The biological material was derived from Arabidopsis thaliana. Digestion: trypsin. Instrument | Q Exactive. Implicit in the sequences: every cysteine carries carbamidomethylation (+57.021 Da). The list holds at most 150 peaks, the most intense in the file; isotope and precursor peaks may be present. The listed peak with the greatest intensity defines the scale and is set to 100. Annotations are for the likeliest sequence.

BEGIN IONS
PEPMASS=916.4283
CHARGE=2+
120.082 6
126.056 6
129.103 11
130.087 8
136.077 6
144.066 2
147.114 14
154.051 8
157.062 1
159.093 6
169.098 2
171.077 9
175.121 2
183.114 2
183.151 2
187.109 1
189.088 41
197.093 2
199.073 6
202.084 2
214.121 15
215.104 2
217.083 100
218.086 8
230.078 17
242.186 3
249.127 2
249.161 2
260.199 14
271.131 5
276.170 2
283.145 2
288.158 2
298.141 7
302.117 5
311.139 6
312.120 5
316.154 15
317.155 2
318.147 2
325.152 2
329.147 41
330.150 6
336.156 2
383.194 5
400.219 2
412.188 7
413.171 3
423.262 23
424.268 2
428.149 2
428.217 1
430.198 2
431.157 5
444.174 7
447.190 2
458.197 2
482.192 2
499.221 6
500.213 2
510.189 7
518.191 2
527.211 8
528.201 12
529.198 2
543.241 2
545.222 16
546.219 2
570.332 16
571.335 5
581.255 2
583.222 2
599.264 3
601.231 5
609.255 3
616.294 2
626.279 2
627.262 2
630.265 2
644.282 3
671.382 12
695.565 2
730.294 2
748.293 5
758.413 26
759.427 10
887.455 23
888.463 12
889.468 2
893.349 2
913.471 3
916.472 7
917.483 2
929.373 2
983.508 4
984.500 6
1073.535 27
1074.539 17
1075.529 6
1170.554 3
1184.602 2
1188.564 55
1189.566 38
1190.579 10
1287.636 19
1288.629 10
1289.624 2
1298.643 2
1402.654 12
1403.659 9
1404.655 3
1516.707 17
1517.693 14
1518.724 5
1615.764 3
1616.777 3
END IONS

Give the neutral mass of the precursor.
Taking the proton mass 1.00728 off the m/z and then multiplying by 2 gives 1830.842 Da.

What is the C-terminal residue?
Lysine (K)

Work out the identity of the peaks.
  147.11 y1 +K
  260.20 y2 +L
  423.26 y3 +Y
  570.33 y4 +F
  671.38 y5 +T
  758.41 y6 +S
  887.46 y7 +E
  1073.54 y8 +W
  1188.56 y9 +D
  1287.64 y10 +V
  1402.65 y11 +D
  1516.71 y12 +N
  1615.76 y13 +V
  217.08 b2 +SE
  316.15 b3 +V
  430.20 b4 +N
  545.22 b5 +D
  644.28 b6 +V
  129.10 y1-H2O
  130.09 y1-NH3
  242.19 y2-H2O
  1170.55 y9-H2O
  199.07 b2-H2O
  298.14 b3-H2O
  412.19 b4-H2O
  413.17 b4-NH3
  527.21 b5-H2O
  528.20 b5-NH3
  626.28 b6-H2O
  627.26 b6-NH3
  189.09 a2
  288.16 a3
  616.29 a6
  187.11 DV-CO internal
  202.08 ND-CO internal
  214.12 VN internal
  215.10 DV internal
  230.08 ND internal
  249.13 TF internal
  283.15 FY-CO internal
  302.12 DW internal
  311.14 FY internal
  318.15 STF-H2O internal
  329.15 VND internal
  336.16 STF internal
  428.22 VNDV internal
  431.16 DWE internal
  444.17 NDVD internal
  499.22 STFY internal
  518.19 DWES internal
  120.08 imm. F
  136.08 imm. Y
  159.09 imm. W
  218.09 b2 isotope
  317.16 b3 isotope
  330.15 VND internal isotope
  424.27 y3 isotope
  571.34 y4 isotope
  888.46 y7 isotope
  889.47 y7 2nd isotope
  1074.54 y8 isotope
  1189.57 y9 isotope
  1190.58 y9 2nd isotope
  1288.63 y10 isotope
  1289.62 y10 2nd isotope
  1403.66 y11 isotope
  1404.66 y11 2nd isotope
  1616.78 y13 isotope

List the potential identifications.
1. SEVNDVDWESTFYLK (confidence 0.99)

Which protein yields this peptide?
1-aminocyclopropane-1-carboxylate oxidase 4 (ACO4, Q06588), residues 79 to 93.

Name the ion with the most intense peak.
Ion b2 is the peak at m/z 217.083: the first 2 residues (SE), charge 1+.

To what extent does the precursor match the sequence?
Against the calculated m/z of 916.4229, the error is +5.9 ppm.

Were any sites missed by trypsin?
Missed sites: 0.